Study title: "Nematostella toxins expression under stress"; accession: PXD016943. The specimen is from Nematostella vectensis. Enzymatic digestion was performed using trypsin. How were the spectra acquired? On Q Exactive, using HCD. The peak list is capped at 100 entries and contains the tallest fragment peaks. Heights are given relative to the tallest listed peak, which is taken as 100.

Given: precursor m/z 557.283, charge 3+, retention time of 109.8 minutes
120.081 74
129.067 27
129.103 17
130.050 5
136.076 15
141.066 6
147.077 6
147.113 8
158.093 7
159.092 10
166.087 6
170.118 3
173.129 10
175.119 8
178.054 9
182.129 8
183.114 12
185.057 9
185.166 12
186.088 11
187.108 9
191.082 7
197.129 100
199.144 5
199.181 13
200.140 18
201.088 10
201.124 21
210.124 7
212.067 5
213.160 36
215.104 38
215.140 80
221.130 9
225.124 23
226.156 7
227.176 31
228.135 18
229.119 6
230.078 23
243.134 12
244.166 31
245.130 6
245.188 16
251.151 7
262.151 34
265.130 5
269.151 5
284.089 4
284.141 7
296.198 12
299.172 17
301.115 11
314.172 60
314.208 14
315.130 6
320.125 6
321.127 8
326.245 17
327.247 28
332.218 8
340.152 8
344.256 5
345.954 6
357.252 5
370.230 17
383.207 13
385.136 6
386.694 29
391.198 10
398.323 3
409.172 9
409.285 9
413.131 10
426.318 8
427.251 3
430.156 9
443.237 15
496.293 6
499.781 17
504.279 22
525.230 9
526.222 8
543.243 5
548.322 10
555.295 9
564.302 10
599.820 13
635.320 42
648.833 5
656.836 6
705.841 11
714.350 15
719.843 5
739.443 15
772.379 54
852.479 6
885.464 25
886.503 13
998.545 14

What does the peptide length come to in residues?
14 residues long.

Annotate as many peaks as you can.
175.119 [y1] | 262.151 [y2] | 391.198 [y3] | 504.279 [y4] | 635.320 [y5] | 772.379 [y6] | 386.694 [y6²⁺] | 885.464 [y7] | 443.237 [y7²⁺] | 998.545 [y8] | 499.781 [y8²⁺] | 564.302 [y9²⁺] | 599.820 [y10²⁺] | 656.836 [y11²⁺] | 714.350 [y12²⁺] | 243.134 [b2] | 543.243 [b5] | 158.093 [y1-NH3] | 555.295 [y9-H2O²⁺] | 705.841 [y12-NH3²⁺] | 225.124 [b2-H2O] | 340.152 [b3-H2O] | 525.230 [b5-H2O] | 526.222 [b5-NH3] | 215.140 [a2] | 301.115 [internal-DNA] | 314.172 [internal-AEL] | 315.130 [internal-NAE] | 430.156 [internal-DNAE]

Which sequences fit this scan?
EIDNAELLHMLESR
Assignment confidence: 99%
Next best: -